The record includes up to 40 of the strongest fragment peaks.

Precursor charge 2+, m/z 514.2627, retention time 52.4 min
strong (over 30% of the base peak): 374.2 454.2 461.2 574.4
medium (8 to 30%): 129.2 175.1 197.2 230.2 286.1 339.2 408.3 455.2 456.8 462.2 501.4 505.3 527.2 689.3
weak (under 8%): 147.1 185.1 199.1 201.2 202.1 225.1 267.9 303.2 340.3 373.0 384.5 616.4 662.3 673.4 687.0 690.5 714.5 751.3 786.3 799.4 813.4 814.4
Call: [Gln->pyro-Glu]-QINDLSAQR (50%); alternatively [Gln->pyro-Glu]-QLNDLSAQR (50%)
Observed mass: 1026.511 Da
Labelled peaks (best match): 175.1 y1 +R, 303.2 y2 +Q, 374.2 y3 +A, 461.2 y4 +S, 574.4 y5 +L, 689.3 y6 +D, 225.1 b2 +[Gln->pyro-Glu]-QI, 339.2 b3 +N, 454.2 b4 +D, 286.1 y2-17, 786.3 y7-17, 197.2 a2, 505.3 parent-18^2, 455.2 b4 isotope, 462.2 y4 isotope, 690.5 y6 isotope

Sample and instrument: The specimen is from Danio rerio. Conditions of this sample: material: extracellular vesicles. Digestion: trypsin. Acquisition: HCD on LTQ Orbitrap. Fragment masses are of low resolution, good to about 0.5 m/z.